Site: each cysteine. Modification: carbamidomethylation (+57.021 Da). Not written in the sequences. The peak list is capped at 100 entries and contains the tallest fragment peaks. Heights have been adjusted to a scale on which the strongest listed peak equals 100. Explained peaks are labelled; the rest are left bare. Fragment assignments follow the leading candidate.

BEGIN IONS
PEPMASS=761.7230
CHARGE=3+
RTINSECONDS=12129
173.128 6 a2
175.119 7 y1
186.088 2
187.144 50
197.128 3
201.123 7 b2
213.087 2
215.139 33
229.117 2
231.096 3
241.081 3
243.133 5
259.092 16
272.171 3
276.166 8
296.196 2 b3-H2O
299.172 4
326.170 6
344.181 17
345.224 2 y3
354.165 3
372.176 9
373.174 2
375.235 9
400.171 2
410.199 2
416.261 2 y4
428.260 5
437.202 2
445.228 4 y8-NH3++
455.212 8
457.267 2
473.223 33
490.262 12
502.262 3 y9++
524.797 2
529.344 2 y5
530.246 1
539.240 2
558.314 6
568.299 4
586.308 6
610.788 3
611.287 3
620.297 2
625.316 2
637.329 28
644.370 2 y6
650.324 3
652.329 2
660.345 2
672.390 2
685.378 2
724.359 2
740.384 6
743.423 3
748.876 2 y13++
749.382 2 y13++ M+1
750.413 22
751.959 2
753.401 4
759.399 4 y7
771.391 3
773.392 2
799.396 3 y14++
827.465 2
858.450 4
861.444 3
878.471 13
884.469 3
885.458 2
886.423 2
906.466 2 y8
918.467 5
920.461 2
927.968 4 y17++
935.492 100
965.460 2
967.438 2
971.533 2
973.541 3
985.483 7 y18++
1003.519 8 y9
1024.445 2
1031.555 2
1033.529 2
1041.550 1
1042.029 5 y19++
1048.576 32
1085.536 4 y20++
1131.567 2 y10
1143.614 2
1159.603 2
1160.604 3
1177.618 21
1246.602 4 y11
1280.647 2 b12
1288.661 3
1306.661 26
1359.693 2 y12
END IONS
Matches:
* LSLDGTVTHIDQPFDDLAGLR (prob. 0.90)
Mods: none
Mass error: -3.1 ppm
Matched intensity: 13%
Cleavages seen: 17 of 20
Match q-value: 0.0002
Precursor neutral mass: 2282.147 Da
Order taken from the database: G5-V7, G19-L20
Probably mixed in: TLEEIGQIFDVTR [z=2] - 215.139 (b2), 276.166 (y2), 344.181 (b3), 375.235 (y3), 473.223 (b4), 490.262 (y4), 586.308 (b5), 637.329 (y5), 750.413 (y6), 771.391 (b7), 878.471 (y7), 884.469 (b8), 935.492 (y8), 1048.576 (y9), 1177.618 (y10), 1306.661 (y11)

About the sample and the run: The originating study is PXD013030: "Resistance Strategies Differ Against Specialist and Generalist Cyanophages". Experimental condition: organism: Synechococcus; treatment: uninfected. Protease: trypsin. MS2 spectra: HCD, acquired on Q Exactive.